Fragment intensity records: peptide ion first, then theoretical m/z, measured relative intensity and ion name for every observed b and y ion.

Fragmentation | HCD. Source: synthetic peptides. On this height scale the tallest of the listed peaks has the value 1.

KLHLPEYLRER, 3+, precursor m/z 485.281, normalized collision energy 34
175.1190 (0.36) y1; 242.1863 (0.07) b2; 304.1616 (0.03) y2; 368.7086 (0.15) y5^2;
379.2452 (0.04) b3; 433.2299 (0.02) y6^2; 460.2627 (0.02) y3; 481.7563 (1.00) y7^2;
492.3293 (0.02) b4; 538.2984 (0.57) y8^2; 606.8278 (0.57) y9^2; 663.3699 (0.32) y10^2;
736.4100 (0.02) y5; 962.5054 (0.16) y7; 1075.5895 (0.02) y8

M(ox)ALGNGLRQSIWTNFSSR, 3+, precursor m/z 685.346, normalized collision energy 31
175.1190 (0.11) y1; 219.0798 (0.36) b2; 332.1638 (0.25) b3; 349.1830 (0.05) y3;
449.2143 (0.02) y7^2; 479.2504 (0.02) b9^2; 496.2514 (0.06) y4; 522.7664 (0.04) b10^2;
610.2944 (0.16) y5; 691.3522 (0.06) y11^2; 711.3420 (0.24) y6; 747.8942 (0.05) y12^2;
776.4050 (0.11) y13^2; 833.4265 (0.13) y14^2; 853.4276 (0.11) b15^2; 861.9371 (1.00) y15^2;
897.4213 (0.31) y7; 918.4792 (0.77) y16^2; 953.9977 (0.18) y17^2; 1010.5054 (0.02) y8;
1044.5255 (0.02) b10; 1097.5375 (0.02) y9; 1157.6095 (0.05) b11; 1225.5961 (0.01) y10

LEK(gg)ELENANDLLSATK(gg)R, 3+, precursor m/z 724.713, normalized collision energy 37
175.1190 (0.26) y1; 243.1339 (0.14) b2; 417.2568 (0.06) y2; 485.2718 (0.14) b3;
518.3045 (0.17) y3; 589.3416 (0.27) y4; 614.3144 (0.15) b4; 676.3737 (1.00) y5;
727.3985 (0.06) b5; 789.4577 (0.62) y6; 856.4411 (0.09) b6; 902.5418 (0.10) y7;
970.4840 (0.04) b7; 1017.5687 (0.08) y8; 1041.5211 (0.03) b8; 1131.6117 (0.06) y9;
1270.5909 (0.03) b10

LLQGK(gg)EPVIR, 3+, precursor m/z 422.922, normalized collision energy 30
175.1190 (0.16) y1; 227.1754 (0.14) b2; 242.6657 (0.18) y4^2; 288.2030 (0.16) y2;
355.2340 (0.03) b3; 387.2714 (0.13) y3; 428.2560 (0.03) y6^2; 456.7667 (0.03) y7^2;
484.3242 (1.00) y4; 577.3380 (0.03) y9^2; 613.3668 (0.21) y5; 783.4359 (0.01) b6;
855.5047 (0.03) y6; 912.5261 (0.09) y7

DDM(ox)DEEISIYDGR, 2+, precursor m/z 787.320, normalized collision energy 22
175.1190 (0.01) y1; 232.1404 (0.13) y2; 347.1674 (0.22) y3; 378.0966 (0.13) b3;
493.1235 (0.13) b4; 510.2307 (0.76) y4; 622.1661 (0.19) b5; 623.3148 (0.19) y5;
672.2928 (0.17) y11^2; 710.3468 (1.00) y6; 751.2087 (0.37) b6; 823.4308 (0.42) y7;
864.2928 (0.43) b7; 951.3248 (0.12) b8; 952.4734 (0.30) y8; 1064.4088 (0.07) b9;
1081.5160 (0.11) y9; 1196.5430 (0.17) y10; 1227.4722 (0.03) b10

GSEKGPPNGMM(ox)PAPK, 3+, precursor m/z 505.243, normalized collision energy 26
145.0608 (0.21) b2; 147.1128 (0.14) y1; 244.1656 (0.64) y2; 278.6399 (0.28) b6^2;
280.1490 (0.16) y5^2; 315.2027 (0.05) y3; 327.1663 (0.22) b7^2; 345.6693 (0.05) y6^2;
374.1800 (0.09) y7^2; 384.1878 (0.14) b8^2; 402.1983 (0.16) b4; 412.2554 (1.00) y4;
412.6985 (0.05) b9^2; 459.2198 (0.50) b5; 528.2543 (0.05) y10^2; 556.2725 (0.60) b6;
559.2908 (0.64) y5; 620.8125 (0.05) y12^2; 685.3338 (0.19) y13^2; 690.3314 (0.26) y6;
747.3528 (0.64) y7; 824.3897 (0.07) b9; 861.3958 (0.16) y8; 958.4485 (0.03) y9

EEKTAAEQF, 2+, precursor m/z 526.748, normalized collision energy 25
166.0863 (1.00) y1; 259.0925 (0.05) b2; 280.1397 (0.11) b5^2; 294.1448 (0.23) y2;
380.1796 (0.08) b7^2; 423.1874 (0.05) y3; 444.2089 (0.63) b8^2; 494.2245 (0.05) y4;
559.2722 (0.05) b5; 630.3093 (0.11) b6; 666.3093 (0.03) y6; 759.3519 (0.29) b7;
794.4043 (0.11) y7; 887.4105 (0.45) b8; 923.4469 (0.03) y8

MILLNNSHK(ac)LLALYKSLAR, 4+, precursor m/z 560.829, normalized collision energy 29
175.1190 (0.02) y1; 245.1318 (0.27) b2; 287.6872 (0.02) y5^2; 358.2159 (0.05) b3;
369.2189 (0.05) y6^2; 425.7609 (0.02) y7^2; 446.2722 (0.13) y4; 461.2794 (0.05) y8^2;
517.8215 (0.02) y9^2; 552.6579 (0.05) y14^3; 574.3671 (0.18) y5; 585.3429 (0.08) b5;
590.6722 (0.31) y15^3; 628.3669 (0.60) y16^3; 659.4163 (0.02) y11^2; 666.0616 (1.00) y17^3;
703.7563 (0.19) y18^3; 727.9457 (0.12) y12^2; 737.4304 (0.18) y6; 771.4617 (0.08) y13^2;
828.4832 (0.10) y14^2; 850.5145 (0.07) y7; 885.5047 (0.34) y15^2; 921.5516 (0.08) y8;
942.0467 (0.10) y16^2; 1033.5952 (0.03) b18^2; 1034.6357 (0.02) y9